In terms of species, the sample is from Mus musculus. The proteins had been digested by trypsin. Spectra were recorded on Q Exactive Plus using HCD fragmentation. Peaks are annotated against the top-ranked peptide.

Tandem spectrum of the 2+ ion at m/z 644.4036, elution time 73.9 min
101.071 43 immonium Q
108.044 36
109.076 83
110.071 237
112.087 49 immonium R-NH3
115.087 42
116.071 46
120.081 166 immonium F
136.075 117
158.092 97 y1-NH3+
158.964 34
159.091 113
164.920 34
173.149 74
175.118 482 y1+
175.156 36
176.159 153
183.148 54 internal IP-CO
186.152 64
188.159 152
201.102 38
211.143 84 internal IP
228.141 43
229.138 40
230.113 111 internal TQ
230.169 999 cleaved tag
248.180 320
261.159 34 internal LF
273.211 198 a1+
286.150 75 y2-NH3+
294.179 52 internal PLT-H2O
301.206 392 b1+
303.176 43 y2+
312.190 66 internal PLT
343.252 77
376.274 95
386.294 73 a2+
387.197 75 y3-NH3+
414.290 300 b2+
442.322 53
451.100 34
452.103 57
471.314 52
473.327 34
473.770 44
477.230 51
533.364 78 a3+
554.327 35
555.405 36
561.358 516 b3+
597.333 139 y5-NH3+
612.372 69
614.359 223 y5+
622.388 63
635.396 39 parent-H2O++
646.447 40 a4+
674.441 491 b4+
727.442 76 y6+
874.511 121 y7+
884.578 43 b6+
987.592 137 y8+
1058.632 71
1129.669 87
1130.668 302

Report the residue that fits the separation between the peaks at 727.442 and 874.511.
Measured gap 147.069 versus residue mass 147.068: a match to phenylalanine (F).

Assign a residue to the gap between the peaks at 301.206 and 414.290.
A gap of 113.084 fits leucine or isoleucine (L/I), residue mass 113.084.

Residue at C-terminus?
Arginine [R].

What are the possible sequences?
#1 (+229.16)-ALFIPLTQR: 99%

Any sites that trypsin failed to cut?
No missed sites.

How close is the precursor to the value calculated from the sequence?
The error is +1.0 ppm relative to the theoretical m/z of 644.4030.

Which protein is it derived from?
Zinc finger CCCH domain-containing protein 6 (Zc3h6, Q8BYK8), residues 662 to 670.